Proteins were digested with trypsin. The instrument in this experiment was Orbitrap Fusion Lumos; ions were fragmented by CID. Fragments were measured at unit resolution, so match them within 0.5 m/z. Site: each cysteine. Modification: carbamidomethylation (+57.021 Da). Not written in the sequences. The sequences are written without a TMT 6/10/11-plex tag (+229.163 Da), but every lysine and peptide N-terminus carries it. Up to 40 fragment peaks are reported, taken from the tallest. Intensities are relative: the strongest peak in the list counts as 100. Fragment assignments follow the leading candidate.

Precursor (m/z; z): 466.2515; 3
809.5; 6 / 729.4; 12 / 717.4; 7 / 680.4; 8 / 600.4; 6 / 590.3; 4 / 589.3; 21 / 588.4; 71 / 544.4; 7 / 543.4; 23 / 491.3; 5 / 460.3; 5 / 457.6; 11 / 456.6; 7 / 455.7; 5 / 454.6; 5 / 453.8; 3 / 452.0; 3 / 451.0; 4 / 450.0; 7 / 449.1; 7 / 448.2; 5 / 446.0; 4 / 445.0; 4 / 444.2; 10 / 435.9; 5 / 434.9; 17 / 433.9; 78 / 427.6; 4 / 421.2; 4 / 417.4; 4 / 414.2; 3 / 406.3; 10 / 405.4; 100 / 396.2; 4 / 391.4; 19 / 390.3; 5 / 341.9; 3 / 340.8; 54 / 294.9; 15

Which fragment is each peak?
- b5²⁺, 405.4
- y5, 588.4
- b4²⁺, 340.8
- b3, 543.4
- y5+i, 589.3
- y5²⁺, 294.9
- b4, 680.4
- y6, 717.4
- b3+i, 544.4
- b5, 809.5
- y3, 390.3
- y4, 491.3
- b6²⁺, 453.8

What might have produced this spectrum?
  ALEHEPTSQR, probability 0.99